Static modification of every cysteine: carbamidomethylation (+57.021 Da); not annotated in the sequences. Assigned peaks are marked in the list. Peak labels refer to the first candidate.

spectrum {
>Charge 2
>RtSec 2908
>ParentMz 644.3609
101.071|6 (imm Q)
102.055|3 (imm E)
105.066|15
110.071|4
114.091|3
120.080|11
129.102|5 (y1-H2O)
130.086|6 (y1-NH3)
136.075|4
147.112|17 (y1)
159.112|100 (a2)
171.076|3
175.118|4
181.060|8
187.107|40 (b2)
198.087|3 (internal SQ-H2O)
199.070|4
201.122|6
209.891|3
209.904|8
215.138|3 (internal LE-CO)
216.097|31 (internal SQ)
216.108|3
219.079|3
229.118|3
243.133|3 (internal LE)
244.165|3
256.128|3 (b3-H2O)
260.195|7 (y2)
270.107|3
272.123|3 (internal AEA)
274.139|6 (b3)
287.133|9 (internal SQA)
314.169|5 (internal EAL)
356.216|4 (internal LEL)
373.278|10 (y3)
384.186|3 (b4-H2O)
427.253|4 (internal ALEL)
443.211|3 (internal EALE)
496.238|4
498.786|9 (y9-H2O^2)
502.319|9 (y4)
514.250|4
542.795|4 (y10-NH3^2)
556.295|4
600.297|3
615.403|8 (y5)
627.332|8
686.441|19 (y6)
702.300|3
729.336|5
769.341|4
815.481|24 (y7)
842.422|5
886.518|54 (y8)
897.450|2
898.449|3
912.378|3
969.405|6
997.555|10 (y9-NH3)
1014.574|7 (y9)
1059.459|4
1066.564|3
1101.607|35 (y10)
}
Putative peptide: SVSQAEALELIK (high)
Matched intensity: 75% | Bonds covered: 10 of 11 | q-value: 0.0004 | Precursor neutral mass: 1286.707 Da | Specificity: one end was not made by the enzyme | Order taken from the database: S1-V2

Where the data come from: The sample analysed here came from Actinia fragacea. Sample details: extract: SDT buffer protein extract, trypsin digest. Protease used: trypsin. For these measurements the instrument was Q Exactive HF.